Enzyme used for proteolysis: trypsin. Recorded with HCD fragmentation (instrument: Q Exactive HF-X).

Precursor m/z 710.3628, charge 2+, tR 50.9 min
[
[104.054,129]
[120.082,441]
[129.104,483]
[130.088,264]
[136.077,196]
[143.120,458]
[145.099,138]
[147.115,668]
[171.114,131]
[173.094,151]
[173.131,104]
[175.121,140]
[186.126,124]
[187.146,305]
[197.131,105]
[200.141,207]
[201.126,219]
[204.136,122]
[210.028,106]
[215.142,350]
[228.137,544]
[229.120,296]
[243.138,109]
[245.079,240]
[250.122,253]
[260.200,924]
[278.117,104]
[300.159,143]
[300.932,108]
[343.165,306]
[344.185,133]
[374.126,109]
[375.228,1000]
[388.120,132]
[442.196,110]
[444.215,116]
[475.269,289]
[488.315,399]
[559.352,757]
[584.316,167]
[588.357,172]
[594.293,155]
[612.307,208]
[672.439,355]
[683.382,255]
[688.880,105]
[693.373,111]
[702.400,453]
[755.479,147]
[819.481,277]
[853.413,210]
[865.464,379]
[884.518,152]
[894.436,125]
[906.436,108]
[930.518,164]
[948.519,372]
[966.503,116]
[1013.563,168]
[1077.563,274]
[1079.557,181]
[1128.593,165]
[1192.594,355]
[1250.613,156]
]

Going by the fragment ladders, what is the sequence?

For the precursor at m/z 710.3628 in charge state 2+, the neutral mass is 1418.711 Da.

y series | from C-terminus | start H2O + H+ (19.018):
y1 147.115: +128.097 = K
y2 260.200: +113.085 = L/I
y3 375.228: +115.028 = D
y4 488.315: +113.087 = L/I
y5 559.352: +71.037 = A
y6 672.439: +113.087 = L/I
y7 819.481: +147.042 = M(+15.99)
y8 948.519: +129.038 = E
y9 1077.563: +129.044 = E
y10 1192.594: +115.031 = D
From the final y ion to the whole peptide (MH+): 227.12 = a gap that could be A + R, or L/I + N, or Q + V

In the b series, reading runs from the N-terminus and begins at a proton (1.007):
b(n) 228.137: +227.130 = a gap that could be A + R, or L/I + N, or Q + V
b(n) 343.165: +115.028 = D

These singly charged ions give only part of the sequence: [227.130 Da]DEEM[Oxidation]LALDLK. Read L as L or I.

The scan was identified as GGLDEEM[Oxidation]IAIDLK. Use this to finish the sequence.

227.130 Da is GGL, whose residues add up to 227.127.
The peptide's calculated mass is 1418.696 Da.

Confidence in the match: secure, 99%
Interpreted peaks: y1 147.12, y2 260.20, y3 375.23, y4 488.32, y5 559.35, y6 672.44, y7 819.48, y8 948.52, y9 1077.56, y10 1192.59, b3 228.14, b4 343.17, y1-H2O 129.10, y1-NH3 130.09, y7-CH4SO 755.48, y8-CH4SO 884.52, y9-CH4SO 1013.56, y10-CH4SO 1128.59, a3 200.14, internal GL-CO 143.12, internal GL 171.11, internal LD-CO 201.13, internal LD 229.12, internal DE 245.08, internal AID 300.16, internal DEE 374.13, imm M 104.05